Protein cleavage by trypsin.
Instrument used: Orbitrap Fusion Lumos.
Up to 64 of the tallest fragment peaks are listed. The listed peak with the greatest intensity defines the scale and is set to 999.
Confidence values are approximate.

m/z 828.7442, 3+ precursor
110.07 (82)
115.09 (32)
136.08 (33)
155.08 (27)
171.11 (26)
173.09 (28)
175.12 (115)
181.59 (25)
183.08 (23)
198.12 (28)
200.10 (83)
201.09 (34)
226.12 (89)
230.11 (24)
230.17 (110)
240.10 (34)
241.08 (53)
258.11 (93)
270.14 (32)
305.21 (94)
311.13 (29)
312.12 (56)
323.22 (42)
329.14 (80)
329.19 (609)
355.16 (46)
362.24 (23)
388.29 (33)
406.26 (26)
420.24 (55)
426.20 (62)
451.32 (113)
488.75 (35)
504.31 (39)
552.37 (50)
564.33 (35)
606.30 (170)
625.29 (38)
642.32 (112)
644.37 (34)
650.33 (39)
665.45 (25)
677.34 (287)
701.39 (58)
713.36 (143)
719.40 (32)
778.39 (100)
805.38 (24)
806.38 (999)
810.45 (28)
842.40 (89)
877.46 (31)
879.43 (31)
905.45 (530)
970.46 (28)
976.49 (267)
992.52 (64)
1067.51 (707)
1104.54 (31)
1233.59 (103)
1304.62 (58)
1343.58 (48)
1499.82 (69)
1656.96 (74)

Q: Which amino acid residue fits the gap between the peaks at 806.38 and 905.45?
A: Subtraction gives 99.07, which matches the residue mass of valine (V) (99.07).

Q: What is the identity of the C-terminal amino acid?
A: Arginine [R].

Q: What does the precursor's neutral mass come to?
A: Result 2483.211 Da; calc: (m/z − 1.00728) × 3.

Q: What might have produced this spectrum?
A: [+304.2071]-DGEAEVAQEAIPQEAPTDGPR (prob. 99%)

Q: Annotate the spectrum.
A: {"GP internal": 155.08, "VA internal": 171.11, "EA-28 internal": 173.09, "y1": 175.12, "EA-18 internal": 183.08, "PQ-28 internal": 198.12, "AQ internal": 200.10, "EA internal": 201.09, "PQ internal": 226.12, "QE-28 internal": 230.11, "QE-18 internal": 240.10, "QE internal": 258.11, "APT internal": 270.14, "tag ion": 305.21, "AQE-18 internal": 311.13, "AQE internal": 329.14, "y3": 329.19, "PQE internal": 355.16, "b1": 420.24, "PQEA internal": 426.20, "b3": 606.30, "y6-17": 625.29, "y6": 642.32, "b4": 677.34, "y7": 713.36, "b5": 806.38, "y8": 842.40, "a6": 877.46, "b6": 905.45, "y9": 970.46, "b7": 976.49, "y10": 1067.51, "b8": 1104.54, "b9": 1233.59, "b10": 1304.62}
Another precursor seems to contribute: [+304.2071]-TEDQTLITK[+304.2071] (2+), giving y1 451.32, y2 552.37, b3 650.33, y3 665.45, b4 778.39, b5 879.43, b6 992.52